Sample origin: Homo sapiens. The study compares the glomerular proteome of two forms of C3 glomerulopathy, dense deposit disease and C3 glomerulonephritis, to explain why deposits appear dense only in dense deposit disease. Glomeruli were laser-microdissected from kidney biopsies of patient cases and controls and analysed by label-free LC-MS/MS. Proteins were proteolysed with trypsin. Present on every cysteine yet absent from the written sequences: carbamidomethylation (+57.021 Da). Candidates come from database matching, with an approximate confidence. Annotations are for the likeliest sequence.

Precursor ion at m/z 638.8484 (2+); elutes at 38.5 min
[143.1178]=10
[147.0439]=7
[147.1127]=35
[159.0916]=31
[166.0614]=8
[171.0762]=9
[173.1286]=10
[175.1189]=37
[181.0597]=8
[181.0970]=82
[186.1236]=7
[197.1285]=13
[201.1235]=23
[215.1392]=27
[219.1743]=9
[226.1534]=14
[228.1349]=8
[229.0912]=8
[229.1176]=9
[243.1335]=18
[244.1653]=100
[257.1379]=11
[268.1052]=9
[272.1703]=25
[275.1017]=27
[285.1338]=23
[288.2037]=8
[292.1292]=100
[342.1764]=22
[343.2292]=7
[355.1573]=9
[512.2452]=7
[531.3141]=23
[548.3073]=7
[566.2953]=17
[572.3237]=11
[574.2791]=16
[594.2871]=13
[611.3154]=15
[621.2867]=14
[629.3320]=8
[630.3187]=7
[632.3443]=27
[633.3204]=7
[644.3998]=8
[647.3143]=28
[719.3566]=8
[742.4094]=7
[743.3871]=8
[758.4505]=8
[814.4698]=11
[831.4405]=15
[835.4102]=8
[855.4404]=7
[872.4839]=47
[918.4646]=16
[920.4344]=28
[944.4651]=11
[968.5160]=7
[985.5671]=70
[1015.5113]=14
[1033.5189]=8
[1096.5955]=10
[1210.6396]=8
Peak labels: 292.13: b2, 244.17: y2, 985.57: y9, 872.48: y8, 147.11: y1, 275.10: b2-NH3, 531.31: y5, 342.18: INN internal, 1015.51: b9-H2O, 226.15: y2-H2O, 1096.60: y10-NH3, 644.40: y6, 548.31: y10-H2O 2+
Putative peptide: YQINNISTVPK
Probability correct: 99%
Modified residues: none | Chemical formula: C57H93N15O18 | Error: -0.0 ppm | Explained intensity: 39% | Bond coverage: 6 of 10 | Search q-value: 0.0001 | Protein: Tight junction protein 1 (TJP1, Q07157) | Residues: 1602-1612 | Species: Homo sapiens | Residues the ladder does not order: Y1-Q2, S7-V9